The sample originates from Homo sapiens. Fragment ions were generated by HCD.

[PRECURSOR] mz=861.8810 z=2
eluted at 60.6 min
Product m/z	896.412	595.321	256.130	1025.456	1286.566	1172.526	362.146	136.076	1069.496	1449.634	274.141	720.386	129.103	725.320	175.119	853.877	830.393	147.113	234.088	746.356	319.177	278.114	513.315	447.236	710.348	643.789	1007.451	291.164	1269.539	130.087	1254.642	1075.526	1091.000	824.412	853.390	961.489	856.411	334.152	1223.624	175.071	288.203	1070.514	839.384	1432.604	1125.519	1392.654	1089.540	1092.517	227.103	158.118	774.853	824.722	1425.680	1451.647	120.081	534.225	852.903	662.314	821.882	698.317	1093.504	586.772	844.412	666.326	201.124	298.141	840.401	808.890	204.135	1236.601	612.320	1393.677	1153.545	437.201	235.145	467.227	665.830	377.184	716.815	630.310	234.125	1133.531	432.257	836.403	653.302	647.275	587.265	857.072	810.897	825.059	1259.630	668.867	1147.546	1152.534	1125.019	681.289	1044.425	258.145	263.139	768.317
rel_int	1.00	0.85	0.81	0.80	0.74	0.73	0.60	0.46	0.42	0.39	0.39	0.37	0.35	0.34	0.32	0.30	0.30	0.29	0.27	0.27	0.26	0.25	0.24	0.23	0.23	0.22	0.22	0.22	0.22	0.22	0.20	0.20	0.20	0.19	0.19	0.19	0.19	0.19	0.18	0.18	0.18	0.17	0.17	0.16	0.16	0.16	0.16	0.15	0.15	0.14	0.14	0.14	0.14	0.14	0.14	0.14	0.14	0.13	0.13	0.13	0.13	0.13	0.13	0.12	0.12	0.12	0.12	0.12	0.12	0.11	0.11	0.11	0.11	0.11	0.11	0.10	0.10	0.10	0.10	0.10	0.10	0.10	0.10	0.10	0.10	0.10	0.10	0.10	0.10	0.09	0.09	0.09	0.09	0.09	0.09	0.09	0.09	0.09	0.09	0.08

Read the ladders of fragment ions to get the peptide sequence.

A neutral mass of 1721.747 Da follows from the precursor at m/z 861.8810 with charge 2+.

The y series goes from the C-terminus, and its starting value is water plus a proton (19.018):
y1 147.113: +128.095 = K
y3 432.257: +285.144 = a gap (could be E + R, or V + W, in either order)
y4 595.321: +163.064 = Y
y5 710.348: +115.027 = D
y6 839.384: +129.036 = E
y7 896.412: +57.028 = G
y8 1025.456: +129.044 = E
y9 1172.526: +147.070 = F
y10 1286.566: +114.040 = N
y11 1449.634: +163.068 = Y
Step from the last y ion to MH+: 273.12 = a gap (could be C(+57.02) + L/I, or S + W, in either order)

The b ladder begins at 1.007 (a proton) and is read from the N-terminus:
b2 175.071: +174.064 = tentatively S + S
b3 274.141: +99.070 = V
b4 437.201: +163.060 = Y
b6 698.317: +261.116 = a gap (could be F + N, in either order)

Combined: [gap 174.064]VYNFEGEDY[gap 285.144]K. These steps give only the mass of each gap.

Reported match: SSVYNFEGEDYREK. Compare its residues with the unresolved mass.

- SS: calculated 174.064, observed 174.064
- RE: calculated 285.144, observed 285.144
Calculated mass 1721.753 Da; observed 1721.747 Da.

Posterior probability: 0.99
What each peak is:
m/z 896.412: y7
m/z 595.321: y4
m/z 256.130: b3-H2O
m/z 1025.456: y8
m/z 1286.566: y10
m/z 1172.526: y9
m/z 136.076: Imm-Y
m/z 1449.634: y11
m/z 274.141: b3
m/z 129.103: y1-H2O
m/z 725.320: y11++
m/z 147.113: y1
m/z 278.114: int YN
m/z 710.348: y5
m/z 643.789: y10++
m/z 1007.451: y8-H2O
m/z 1269.539: y10-NH3
m/z 130.087: y1-NH3
m/z 175.071: b2
m/z 839.384: y6
m/z 1432.604: y11-NH3
m/z 774.853: y12++
m/z 120.081: Imm-F
m/z 534.225: b5-NH3
m/z 698.317: b6
m/z 437.201: b4
m/z 235.145: int VY-CO
m/z 377.184: int VYN
m/z 432.257: y3
m/z 681.289: b6-NH3
m/z 258.145: y2-H2O
m/z 263.139: int VY